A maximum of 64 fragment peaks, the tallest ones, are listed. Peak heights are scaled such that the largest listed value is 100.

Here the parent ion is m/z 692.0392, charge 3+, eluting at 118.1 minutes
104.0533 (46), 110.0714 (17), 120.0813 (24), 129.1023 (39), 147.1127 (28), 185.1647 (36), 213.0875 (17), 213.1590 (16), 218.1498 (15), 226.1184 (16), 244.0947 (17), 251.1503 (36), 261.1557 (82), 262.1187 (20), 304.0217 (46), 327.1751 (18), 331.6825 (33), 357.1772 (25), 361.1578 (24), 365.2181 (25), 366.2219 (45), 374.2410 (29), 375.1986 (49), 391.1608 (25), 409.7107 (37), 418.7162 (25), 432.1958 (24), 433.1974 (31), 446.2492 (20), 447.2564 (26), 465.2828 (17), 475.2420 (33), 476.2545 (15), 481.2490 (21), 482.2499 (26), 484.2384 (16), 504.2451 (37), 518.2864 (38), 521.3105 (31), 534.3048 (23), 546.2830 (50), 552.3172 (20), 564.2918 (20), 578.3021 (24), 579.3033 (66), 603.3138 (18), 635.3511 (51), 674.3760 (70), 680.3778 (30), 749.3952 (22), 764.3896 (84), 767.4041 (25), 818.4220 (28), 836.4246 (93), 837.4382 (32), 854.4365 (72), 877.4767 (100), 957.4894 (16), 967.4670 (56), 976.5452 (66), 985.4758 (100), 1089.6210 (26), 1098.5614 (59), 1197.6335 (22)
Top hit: HLTLSQSSMLVIENFINK (prob. 0.99)
Modified residues: none
Molecular formula: C92H152N24O28S
Mass error: +1.4 ppm
Share of listed intensity explained: 65%
Source protein: DUF1640 domain-containing protein (HCBAA847_2030, A0AAI8MP79)
Protein positions: 3-20
Precursor neutral mass: 2073.096 Da
Peaks accounted for: [(985.4758, "b9+"), (877.4767, "y7+"), (836.4246, "b8-H2O+"), (764.3896, "y6+"), (261.1557, "y2+"), (854.4365, "b8+"), (976.5452, "y8+"), (1098.5614, "b10+"), (967.4670, "b9-H2O+"), (635.3511, "y5+"), (375.1986, "b7-H2O++"), (104.0533, "immonium M"), (129.1023, "y1-H2O+"), (504.2451, "IENF internal"), (185.1647, "LV-CO internal"), (251.1503, "b2+"), (331.6825, "b6-H2O++"), (521.3105, "y4+"), (680.3778, "b6+"), (374.2410, "y3+"), (147.1127, "y1+"), (1089.6210, "y9+"), (391.1608, "ENF internal"), (767.4041, "b7+"), (357.1772, "IEN internal"), (418.7162, "b8-H2O++"), (120.0813, "immonium F"), (534.3048, "b5-H2O+"), (749.3952, "b7-H2O+"), (1197.6335, "b11+"), (262.1187, "NF internal"), (552.3172, "b5+"), (465.2828, "b4+"), (244.0947, "EN internal"), (110.0714, "immonium H"), (213.1590, "LV internal"), (484.2384, "b9-H2O++")]

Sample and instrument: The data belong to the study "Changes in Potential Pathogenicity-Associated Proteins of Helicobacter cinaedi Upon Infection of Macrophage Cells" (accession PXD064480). Biological source: Helicobacter cinaedi CCUG 18818 = ATCC BAA-847. Conditions of this sample: strain: ATCC BAA-847. Proteolytic enzyme: trypsin. Acquisition instrument: Q Exactive HF.